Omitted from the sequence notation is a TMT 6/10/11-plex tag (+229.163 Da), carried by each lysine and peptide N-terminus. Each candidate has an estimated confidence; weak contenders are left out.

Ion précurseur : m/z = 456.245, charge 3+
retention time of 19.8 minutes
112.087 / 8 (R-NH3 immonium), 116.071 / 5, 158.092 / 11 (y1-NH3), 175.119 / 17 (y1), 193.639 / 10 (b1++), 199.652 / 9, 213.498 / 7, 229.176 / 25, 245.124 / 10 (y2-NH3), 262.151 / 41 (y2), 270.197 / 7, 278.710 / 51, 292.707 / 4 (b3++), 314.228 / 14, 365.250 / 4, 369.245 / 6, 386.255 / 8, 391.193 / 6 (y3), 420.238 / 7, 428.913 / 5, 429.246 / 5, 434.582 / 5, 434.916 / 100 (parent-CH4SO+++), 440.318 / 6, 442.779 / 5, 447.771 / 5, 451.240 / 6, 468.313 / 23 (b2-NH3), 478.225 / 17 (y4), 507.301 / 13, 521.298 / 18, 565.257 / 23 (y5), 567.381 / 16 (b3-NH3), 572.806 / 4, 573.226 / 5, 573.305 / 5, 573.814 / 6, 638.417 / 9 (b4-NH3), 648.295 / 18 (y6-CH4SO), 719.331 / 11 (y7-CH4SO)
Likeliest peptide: RVVAM[+15.9949]SSESR
Certainty: firm, 99%
Elemental formula: C52[13C]4H100N17[15N]O19S
Calculated monoisotopic mass: 1365.7237 Da
Bonds covered: 7 of 9
Order not shown by the fragments: A4-M5

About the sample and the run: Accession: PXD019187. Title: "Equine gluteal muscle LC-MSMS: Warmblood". Material from Equus caballus was analysed. Experimental condition: strain: Warmblood; material: gluteus medius muscle; mixed groups: myofibrillar myopathy and control horses in one TMT10 set; extract: RIPA buffer protein extract, tryptic peptides. Digested with trypsin. Mass spectrometer: Q Exactive HF.